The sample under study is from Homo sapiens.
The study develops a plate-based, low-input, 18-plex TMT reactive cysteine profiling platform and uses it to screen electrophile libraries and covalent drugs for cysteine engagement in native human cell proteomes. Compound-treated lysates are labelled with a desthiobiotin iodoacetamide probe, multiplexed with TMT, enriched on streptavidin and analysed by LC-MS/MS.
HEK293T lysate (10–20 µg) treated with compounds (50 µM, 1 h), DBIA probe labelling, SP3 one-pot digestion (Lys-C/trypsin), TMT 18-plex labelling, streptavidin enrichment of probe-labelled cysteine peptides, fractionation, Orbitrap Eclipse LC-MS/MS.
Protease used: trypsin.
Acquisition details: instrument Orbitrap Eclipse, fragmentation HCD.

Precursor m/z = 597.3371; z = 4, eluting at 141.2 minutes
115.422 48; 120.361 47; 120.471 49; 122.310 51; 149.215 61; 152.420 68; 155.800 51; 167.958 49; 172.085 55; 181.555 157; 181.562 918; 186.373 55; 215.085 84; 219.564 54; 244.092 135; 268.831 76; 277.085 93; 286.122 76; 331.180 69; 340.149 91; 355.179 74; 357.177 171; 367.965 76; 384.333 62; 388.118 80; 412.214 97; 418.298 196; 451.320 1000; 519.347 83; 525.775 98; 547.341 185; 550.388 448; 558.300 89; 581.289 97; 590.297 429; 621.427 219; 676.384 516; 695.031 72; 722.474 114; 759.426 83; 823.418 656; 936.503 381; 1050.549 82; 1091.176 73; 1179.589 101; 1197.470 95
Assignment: [TMTpro]-LEEM[Oxidation]INELAVAMTAVK[TMTpro] - 0.99
Modified residues: a TMTpro tag on the N-terminus, oxidation on M4 and a TMTpro tag on K16 | Calculated mass: 2385.3145 Da | Error: +2.0 ppm | Intensity explained: 57% | Bonds covered: 11 of 15 | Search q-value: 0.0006 | Taxon: Homo sapiens | Stretches of unproven order: L8-M12
Peak assignments: 451.320 -> y1, 550.388 -> y2, 621.427 -> y3, 722.474 -> y4, 418.298 -> b1, 547.341 -> b2, 676.384 -> b3, 823.418 -> b4, 936.503 -> b5, 1050.549 -> b6, 1179.589 -> b7, 759.426 -> b4-CH4SO, 519.347 -> a2, 244.092 -> NE internal, 277.085 -> EM[Oxidation] internal, 357.177 -> INE internal